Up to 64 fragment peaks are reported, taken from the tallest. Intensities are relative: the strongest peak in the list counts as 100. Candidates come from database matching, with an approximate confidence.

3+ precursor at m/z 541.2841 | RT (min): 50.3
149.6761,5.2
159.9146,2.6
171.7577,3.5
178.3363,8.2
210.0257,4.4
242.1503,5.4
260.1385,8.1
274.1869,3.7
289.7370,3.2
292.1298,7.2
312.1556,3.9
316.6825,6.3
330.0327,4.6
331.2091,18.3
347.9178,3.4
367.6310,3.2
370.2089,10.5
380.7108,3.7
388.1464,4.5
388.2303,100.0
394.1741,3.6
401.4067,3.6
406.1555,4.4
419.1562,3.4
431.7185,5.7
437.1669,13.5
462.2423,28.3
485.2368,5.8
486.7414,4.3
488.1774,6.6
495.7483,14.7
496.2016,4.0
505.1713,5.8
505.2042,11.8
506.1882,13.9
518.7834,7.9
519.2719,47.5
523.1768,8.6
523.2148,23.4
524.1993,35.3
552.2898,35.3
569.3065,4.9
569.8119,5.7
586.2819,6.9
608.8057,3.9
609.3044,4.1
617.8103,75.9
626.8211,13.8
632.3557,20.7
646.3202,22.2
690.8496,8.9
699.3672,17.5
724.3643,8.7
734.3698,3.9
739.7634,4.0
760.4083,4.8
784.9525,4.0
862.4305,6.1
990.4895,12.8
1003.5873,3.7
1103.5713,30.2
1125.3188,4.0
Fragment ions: y2 +VR (274.1869), y3 +G (331.2091), y4 +G (388.2303), y5 +M (519.2719), y5^2+ (260.1385), y6 +L (632.3557), y6^2+ (316.6825), y7 +Q (760.4083), y7^2+ (380.7108), y8^2+ +Y (462.2423), y9^2+ +I (518.7834), y10^2+ +T (569.3065), y11^2+ +D (626.8211), y12^2+ +Q (690.8496), b3 +GAL (242.1503), b4 +Q (370.2089), b5 +D (485.2368), b6 +T (586.2819), b7 +I (699.3672), b8 +Y (862.4305), b9 +Q (990.4895), b10 +L (1103.5713), y11-18^2+ (617.8103), internal YQ (292.1298), y10^2+ M+1 (569.8119)
Sequence: GALQDTIYQLMGGVR
Est. probability: 99%
Precursor error: +0.7 ppm; Matched intensity: 60%; Backbone bonds with an ion: 11 of 14; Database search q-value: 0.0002; Protein match: Inosine-5'-monophosphate dehydrogenase (guaB, P65169); Precursor neutral mass: 1620.830 Da; Stretches of unproven order: G1-L3, V14-R15

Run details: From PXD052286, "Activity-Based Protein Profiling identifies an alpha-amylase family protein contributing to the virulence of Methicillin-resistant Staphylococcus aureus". The material is from Staphylococcus aureus. Experimental condition: strain: USA300 JE2; material: cells; medium: tryptic soy agar with 100 mM MgCl2; time: 24 h growth; extract: streptavidin enrichment of probe-labelled proteins. Digestion: trypsin. How were the spectra acquired? On LTQ Orbitrap, using CID.